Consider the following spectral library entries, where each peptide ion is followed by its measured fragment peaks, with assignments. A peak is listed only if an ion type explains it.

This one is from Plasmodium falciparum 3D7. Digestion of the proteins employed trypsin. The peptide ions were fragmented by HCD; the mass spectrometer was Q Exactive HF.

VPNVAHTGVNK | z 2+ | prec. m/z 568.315
(84.082,59%) <imm K-17>,
(87.056,14%) <imm N>,
(110.072,50%) <imm H>,
(129.103,100%) <y(1)-18>,
(130.087,22%) <y(1)-17>,
(147.114,40%) <y(1)>,
(169.134,16%) <a(2)>,
(197.129,9%) <b(2)>,
(244.130,6%) <y(2)-17>,
(261.155,16%) <y(2)>,
(311.173,34%) <b(3)>,
(417.244,11%) <y(4)>,
(510.274,9%) <y(10)-17^2>,
(518.293,16%) <y(5)>,
(518.780,34%) <y(10)^2>,
(655.353,25%) <y(6)>,
(726.391,34%) <y(7)>,
(776.390,7%) <b(8)>,
(825.454,13%) <y(8)>,
(922.484,6%) <y(9)-17>,
(939.502,21%) <y(9)>,
(1036.544,7%) <y(10)>
Chance of being right: 0.99